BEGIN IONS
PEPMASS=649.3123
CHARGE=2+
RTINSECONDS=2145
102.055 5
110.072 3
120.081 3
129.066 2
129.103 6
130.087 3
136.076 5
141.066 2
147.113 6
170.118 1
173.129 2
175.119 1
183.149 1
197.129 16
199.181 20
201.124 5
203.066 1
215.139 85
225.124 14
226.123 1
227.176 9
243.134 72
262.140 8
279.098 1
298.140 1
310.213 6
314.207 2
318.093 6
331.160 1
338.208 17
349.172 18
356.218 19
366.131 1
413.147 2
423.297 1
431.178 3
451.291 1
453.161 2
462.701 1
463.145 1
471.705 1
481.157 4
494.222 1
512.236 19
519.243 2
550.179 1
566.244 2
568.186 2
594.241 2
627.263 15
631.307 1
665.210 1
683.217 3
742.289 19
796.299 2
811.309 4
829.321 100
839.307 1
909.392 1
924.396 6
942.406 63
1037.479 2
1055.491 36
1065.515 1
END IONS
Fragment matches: 102.055: a1 | 129.103: y1-H2O | 130.087: y1-NH3 | 136.076: immonium Y | 147.113: y1 | 173.129: int LS-CO | 199.181: int LL-CO | 201.124: int LS | 203.066: int SD | 215.139: a2 | 225.124: b2-H2O | 226.123: b2-H2O M+1 | 227.176: int LL | 243.134: b2 | 262.140: y2 | 279.098: int DY | 314.207: int LLS | 318.093: int SDD | 331.160: y3-H2O | 338.208: b3-H2O | 349.172: y3 | 356.218: b3 | 366.131: int DYS | 431.178: int LSDD | 451.291: b4-H2O | 462.701: y8-H2O++ | 471.705: y8++ | 481.157: int SDDY | 494.222: y4-H2O | 512.236: y4 | 519.243: y9-H2O++ | 627.263: y5 | 742.289: y6 | 811.309: y7-H2O | 829.321: y7 | 924.396: y8-H2O | 942.406: y8 | 1037.479: y9-H2O | 1055.491: y9
Assignment: ELLLSDDYSDK (near certain)
Bond coverage: 9 of 10
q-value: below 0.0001
Protein match: Negative modulator of initiation of replication (seqA, A0A6L9JIT8)
Location: 67-77
Species: Photorhabdus laumondii
Measured neutral mass: 1296.610 Da

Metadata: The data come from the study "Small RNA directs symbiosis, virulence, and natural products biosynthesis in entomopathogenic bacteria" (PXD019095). Taxonomy: Photorhabdus laumondii. The peptides come from proteins digested with trypsin. Spectra were acquired on Q Exactive.